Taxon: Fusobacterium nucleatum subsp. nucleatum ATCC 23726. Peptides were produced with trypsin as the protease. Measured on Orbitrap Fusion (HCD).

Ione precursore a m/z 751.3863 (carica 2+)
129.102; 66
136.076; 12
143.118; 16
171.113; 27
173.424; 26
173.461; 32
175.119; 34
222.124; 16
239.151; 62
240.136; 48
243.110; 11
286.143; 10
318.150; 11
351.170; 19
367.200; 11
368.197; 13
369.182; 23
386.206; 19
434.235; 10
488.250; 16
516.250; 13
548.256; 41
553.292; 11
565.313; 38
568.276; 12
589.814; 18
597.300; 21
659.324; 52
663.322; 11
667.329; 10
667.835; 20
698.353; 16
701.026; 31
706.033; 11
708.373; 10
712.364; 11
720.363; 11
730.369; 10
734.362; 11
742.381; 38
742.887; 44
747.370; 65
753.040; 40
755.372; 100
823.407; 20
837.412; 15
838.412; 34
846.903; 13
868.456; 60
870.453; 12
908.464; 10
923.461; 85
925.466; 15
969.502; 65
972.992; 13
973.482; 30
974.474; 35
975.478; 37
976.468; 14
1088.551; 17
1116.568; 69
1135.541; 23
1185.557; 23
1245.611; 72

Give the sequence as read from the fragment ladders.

A neutral mass of 1500.758 Da follows from the precursor at m/z 751.3863 with charge 2+.

From the C-terminus, the y series, with water plus one proton (19.018) as its origin:
y1 175.119: +156.101 = R
y 434.235: +259.116 = perhaps C(+57.02) + V, or K + M, or M + Q (order unknown)
y 597.300: +163.065 = Y
y 698.353: +101.053 = T
y 755.372: +57.019 = G
y 868.456: +113.084 = L/I
y 969.502: +101.046 = T
y 1116.568: +147.066 = F
y 1245.611: +129.043 = E
Mass difference, last y ion to MH+: 256.15 = perhaps K + Q (order unknown)

Putting the steps together: [256.15 Da]EFTLGTY[259.116 Da]R. This is not a full sequence. Leu and Ile weigh the same, so both are written L.

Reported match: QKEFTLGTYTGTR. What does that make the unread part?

- QK: calculated 256.154, observed 256.15
- TGT: calculated 259.117, observed 259.116
Whole peptide: calculated 1500.757 Da, measured 1500.758.

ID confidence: 99%
Ions assigned: 175.119 is y1+ +R, 434.235 is y4+ +TGT, 597.300 is y5+ +Y, 698.353 is y6+ +T, 755.372 is y7+ +G, 868.456 is y8+ +L, 969.502 is y9+ +T, 1116.568 is y10+ +F, 1245.611 is y11+ +E, 386.206 is b3+ +QKE, 239.151 is b2-H2O+, 240.136 is b2-NH3+, 368.197 is b3-H2O+, 369.182 is b3-NH3+, 516.250 is b4-NH3+, 730.369 is b6-NH3+, 742.381 is precursor-H2O++, 143.118 is int LG-CO, 171.113 is int LG, 136.076 is imm(Y), 742.887 is precursor-H2O++ 13C